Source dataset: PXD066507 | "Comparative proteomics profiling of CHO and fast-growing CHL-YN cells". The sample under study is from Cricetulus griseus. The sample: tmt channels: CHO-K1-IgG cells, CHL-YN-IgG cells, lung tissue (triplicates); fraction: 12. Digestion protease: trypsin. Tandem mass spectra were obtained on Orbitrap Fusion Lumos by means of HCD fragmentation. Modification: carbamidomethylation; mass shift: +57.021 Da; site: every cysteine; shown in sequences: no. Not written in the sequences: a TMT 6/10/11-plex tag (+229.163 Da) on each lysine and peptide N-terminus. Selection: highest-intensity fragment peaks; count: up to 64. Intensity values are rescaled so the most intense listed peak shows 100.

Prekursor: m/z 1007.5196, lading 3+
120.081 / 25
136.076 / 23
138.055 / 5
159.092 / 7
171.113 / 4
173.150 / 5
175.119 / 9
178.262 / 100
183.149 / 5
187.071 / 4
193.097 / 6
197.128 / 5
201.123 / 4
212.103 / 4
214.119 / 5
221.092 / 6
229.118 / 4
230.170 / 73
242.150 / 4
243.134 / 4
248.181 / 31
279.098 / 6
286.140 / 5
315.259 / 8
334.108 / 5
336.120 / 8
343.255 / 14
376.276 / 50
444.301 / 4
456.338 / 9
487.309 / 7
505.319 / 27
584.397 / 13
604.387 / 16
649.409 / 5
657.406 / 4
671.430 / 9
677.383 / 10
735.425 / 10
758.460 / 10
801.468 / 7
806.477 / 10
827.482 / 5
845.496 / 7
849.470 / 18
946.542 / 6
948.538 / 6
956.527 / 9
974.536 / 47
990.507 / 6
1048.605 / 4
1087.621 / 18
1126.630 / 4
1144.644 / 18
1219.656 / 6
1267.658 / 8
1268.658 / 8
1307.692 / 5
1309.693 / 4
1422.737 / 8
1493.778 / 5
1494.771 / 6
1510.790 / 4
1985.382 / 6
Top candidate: ILQSSSEIGYDAM(ox)LGDFVNMVEK
Match confidence: 99%
PTMs: oxidation on M13
Monoisotopic mass: 3019.5288 Da
Precursor mass error: +2.7 ppm
Share of listed intensity explained: 68%
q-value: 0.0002
Peak identities:
* 120.081 = F immonium
* 136.076 = Y immonium
* 171.113 = int IG
* 187.071 = int DA
* 193.097 = int GY-CO
* 201.123 = int VE-CO
* 214.119 = int VN
* 221.092 = int GY
* 229.118 = int VE
* 230.170 = whole tag
* 242.150 = int LQ
* 243.134 = int EI
* 279.098 = int YD
* 286.140 = int LGD
* 315.259 = a1+
* 334.108 = int DAM(ox)
* 336.120 = int GYD
* 343.255 = b1+
* 376.276 = y1+
* 456.338 = b2+
* 487.309 = y2-H2O+
* 505.319 = y2+
* 584.397 = b3+
* 604.387 = y3+
* 671.430 = b4+
* 735.425 = y4+
* 758.460 = b5+
* 827.482 = b6-H2O+
* 845.496 = b6+
* 849.470 = y5+
* 946.542 = a7+
* 948.538 = y6+
* 956.527 = b7-H2O+
* 974.536 = b7+
* 1087.621 = b8+
* 1126.630 = b9-H2O+
* 1144.644 = b9+
* 1267.658 = y9+
* 1268.658 = y9+ isotope
* 1422.737 = b11+
* 1493.778 = b12+
* 1494.771 = b12+ isotope